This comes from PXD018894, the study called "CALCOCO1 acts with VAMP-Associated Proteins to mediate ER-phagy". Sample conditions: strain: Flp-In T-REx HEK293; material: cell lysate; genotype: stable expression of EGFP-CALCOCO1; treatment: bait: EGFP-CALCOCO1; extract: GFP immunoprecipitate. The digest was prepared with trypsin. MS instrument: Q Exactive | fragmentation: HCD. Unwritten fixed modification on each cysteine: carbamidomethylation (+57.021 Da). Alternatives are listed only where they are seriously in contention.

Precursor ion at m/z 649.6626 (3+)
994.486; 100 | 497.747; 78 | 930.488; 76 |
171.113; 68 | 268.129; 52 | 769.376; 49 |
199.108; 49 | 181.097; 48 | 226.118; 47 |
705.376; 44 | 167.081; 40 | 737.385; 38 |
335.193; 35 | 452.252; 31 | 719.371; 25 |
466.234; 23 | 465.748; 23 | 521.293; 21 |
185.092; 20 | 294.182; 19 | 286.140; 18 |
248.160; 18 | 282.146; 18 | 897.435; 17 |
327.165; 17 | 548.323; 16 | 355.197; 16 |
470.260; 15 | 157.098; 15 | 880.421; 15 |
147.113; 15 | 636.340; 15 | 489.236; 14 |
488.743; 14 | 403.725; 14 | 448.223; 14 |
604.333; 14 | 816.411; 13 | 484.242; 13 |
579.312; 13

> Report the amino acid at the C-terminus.
K, that is, lysine.

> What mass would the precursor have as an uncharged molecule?
M = (m/z − 1.00728) × 3 = 1945.966 Da.

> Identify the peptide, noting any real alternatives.
PSTPTLGTPTPQTM(ox)SVSTK (0.99)

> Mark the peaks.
{"y9": 994.49, "y9(2+)": 497.75, "y9-CH4SO": 930.49, "int LG": 171.11, "b3-H2O": 268.13, "y7": 769.38, "int TP": 199.11, "int TP-H2O": 181.10, "int PQ": 226.12, "y7-CH4SO": 705.38, "b2-H2O": 167.08, "b8-H2O": 737.39, "y3": 335.19, "b5-H2O": 466.23, "y9-CH4SO(2+)": 465.75, "y5": 521.29, "b2": 185.09, "b3": 286.14, "y2": 248.16, "y8": 897.44, "int TPQ": 327.17, "int PTLGT": 470.26, "a2": 157.10, "y1": 147.11, "b7-H2O": 636.34, "y9-NH3(2+)": 489.24, "y9-H2O(2+)": 488.74, "y6-CH4SO": 604.33, "b5": 484.24, "b6-H2O": 579.31}

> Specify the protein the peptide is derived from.
Transcription initiation factor TFIID subunit 9 (TAF9, Q16594), residues 157 to 175.

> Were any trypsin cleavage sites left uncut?
No missed sites.

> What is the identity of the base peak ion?
For m/z 994.486, the assignment is y9: the last 9 residues (PQTMSVSTK), charge 1+.